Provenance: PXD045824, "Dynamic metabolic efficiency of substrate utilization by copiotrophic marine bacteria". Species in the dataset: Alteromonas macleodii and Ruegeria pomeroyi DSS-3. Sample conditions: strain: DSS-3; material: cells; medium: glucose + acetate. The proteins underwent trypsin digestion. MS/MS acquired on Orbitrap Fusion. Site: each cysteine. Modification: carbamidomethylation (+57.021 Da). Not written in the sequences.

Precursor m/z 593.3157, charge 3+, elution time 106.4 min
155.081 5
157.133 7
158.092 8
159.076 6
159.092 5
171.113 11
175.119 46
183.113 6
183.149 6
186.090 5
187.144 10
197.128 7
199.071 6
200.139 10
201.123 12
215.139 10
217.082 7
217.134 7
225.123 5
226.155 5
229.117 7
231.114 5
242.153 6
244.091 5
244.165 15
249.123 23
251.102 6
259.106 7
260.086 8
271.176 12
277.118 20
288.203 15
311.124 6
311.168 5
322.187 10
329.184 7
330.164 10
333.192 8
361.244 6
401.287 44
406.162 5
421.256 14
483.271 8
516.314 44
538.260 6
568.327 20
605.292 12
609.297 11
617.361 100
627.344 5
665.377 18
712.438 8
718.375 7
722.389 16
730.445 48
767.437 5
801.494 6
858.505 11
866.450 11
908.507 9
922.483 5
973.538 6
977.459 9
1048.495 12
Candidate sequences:
  AKEFELSDGALTDIIR, very high
PTMs: none
Cleavages seen: 13 of 15
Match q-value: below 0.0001
Organism: Ruegeria pomeroyi
Stretches of unproven order: A1-K2, F4-E5
Annotation:
155.081 5 unassigned
157.133 7 unassigned
158.092 8 y1-NH3
159.076 6 unassigned
159.092 5 unassigned
171.113 11 unassigned
175.119 46 y1
183.113 6 b2-NH3
183.149 6 unassigned
186.090 5 unassigned
187.144 10 int. LT-CO
197.128 7 int. LT-H2O
199.071 6 int. TD-H2O
200.139 10 b2
201.123 12 int. LS
215.139 10 int. LT
217.082 7 int. TD
217.134 7 unassigned
225.123 5 unassigned
226.155 5 unassigned
229.117 7 int. DI
231.114 5 unassigned
242.153 6 unassigned
244.091 5 int. DGA
244.165 15 unassigned
249.123 23 int. EF-CO
251.102 6 unassigned
259.106 7 int. EF-H2O
260.086 8 int. SDG
271.176 12 y2-NH3
277.118 20 int. EF
288.203 15 y2
311.124 6 unassigned
311.168 5 b3-H2O
322.187 10 unassigned
329.184 7 b3
330.164 10 int. ELS
333.192 8 unassigned
361.244 6 unassigned
401.287 44 y3
406.162 5 int. EFE
421.256 14 unassigned
483.271 8 unassigned
516.314 44 y4
538.260 6 unassigned
568.327 20 unassigned
605.292 12 b5
609.297 11 unassigned
617.361 100 y5
627.344 5 unassigned
665.377 18 unassigned
712.438 8 y6-H2O
718.375 7 b6
722.389 16 unassigned
730.445 48 y6
767.437 5 unassigned
801.494 6 unassigned
858.505 11 y8
866.450 11 unassigned
908.507 9 unassigned
922.483 5 unassigned
973.538 6 y9
977.459 9 b9
1048.495 12 b10